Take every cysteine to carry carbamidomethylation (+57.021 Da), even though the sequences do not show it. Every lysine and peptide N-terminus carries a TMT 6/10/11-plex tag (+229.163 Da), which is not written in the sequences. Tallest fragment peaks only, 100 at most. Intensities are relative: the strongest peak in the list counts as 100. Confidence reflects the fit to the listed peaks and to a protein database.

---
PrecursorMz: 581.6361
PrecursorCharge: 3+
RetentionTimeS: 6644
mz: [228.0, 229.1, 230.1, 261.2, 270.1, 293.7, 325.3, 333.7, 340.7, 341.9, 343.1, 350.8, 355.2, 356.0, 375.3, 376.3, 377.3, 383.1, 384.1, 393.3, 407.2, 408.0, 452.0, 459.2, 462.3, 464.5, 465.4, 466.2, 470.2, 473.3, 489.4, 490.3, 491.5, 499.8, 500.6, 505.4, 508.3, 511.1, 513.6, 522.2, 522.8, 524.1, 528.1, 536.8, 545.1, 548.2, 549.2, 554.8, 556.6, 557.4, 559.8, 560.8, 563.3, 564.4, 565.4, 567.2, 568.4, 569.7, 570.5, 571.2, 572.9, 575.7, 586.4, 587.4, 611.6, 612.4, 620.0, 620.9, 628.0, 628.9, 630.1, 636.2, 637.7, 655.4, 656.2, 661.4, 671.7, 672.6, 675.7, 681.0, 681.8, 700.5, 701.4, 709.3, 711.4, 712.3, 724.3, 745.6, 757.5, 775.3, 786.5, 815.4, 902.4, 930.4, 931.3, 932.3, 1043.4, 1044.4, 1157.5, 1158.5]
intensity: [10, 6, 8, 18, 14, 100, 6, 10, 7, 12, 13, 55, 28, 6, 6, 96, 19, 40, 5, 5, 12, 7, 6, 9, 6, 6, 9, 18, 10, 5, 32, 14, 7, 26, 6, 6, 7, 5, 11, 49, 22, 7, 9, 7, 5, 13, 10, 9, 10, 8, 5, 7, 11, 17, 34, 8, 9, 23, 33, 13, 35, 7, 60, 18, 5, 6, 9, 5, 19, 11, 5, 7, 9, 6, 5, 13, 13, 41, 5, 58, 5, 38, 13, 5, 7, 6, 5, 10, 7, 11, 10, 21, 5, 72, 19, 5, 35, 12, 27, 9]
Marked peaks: y(3) at 375.3 | y(5) at 489.4 | y(6) at 586.4 | y(6)++ at 293.7 | y(7) at 700.5 | y(7)++ at 350.8 | b(5) at 815.4 | b(7) at 1043.4 | b(7)++ at 522.2 | b(8) at 1157.5 | b(9)++ at 628.0 | y(6)-H2O at 568.4 | b(8)-H2O++ at 570.5 | y(10)++ or b(7)-H2O++ at 513.6 | y(5) iso1 at 490.3 | y(6) iso1 at 587.4 | y(7) iso1 at 701.4 | b(7) iso1 at 1044.4 | b(8) iso1 at 1158.5
Proposed peptide: MSNRPNNNPGGSLR (fairly high, 90%)
Modified residues: only the fixed ones | Elemental formula: C67[13C]4H120N25[15N]O23S | Matched intensity: 34% | Bonds covered: 5 of 13 | Source protein: E3 ubiquitin-protein ligase TRIP12 (TRIP12, Q14669) | Protein's organism: Homo sapiens | Observed mass: 1741.886 Da | Residues whose order the peaks leave open: M1-P5, S12-R14

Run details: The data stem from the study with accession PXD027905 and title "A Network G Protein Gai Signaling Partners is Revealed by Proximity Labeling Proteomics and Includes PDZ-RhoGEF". The analysed material came from Homo sapiens. The proteins had been digested by trypsin. Setup: Orbitrap Fusion, CID. Expect fragment mass errors of up to 0.5 m/z.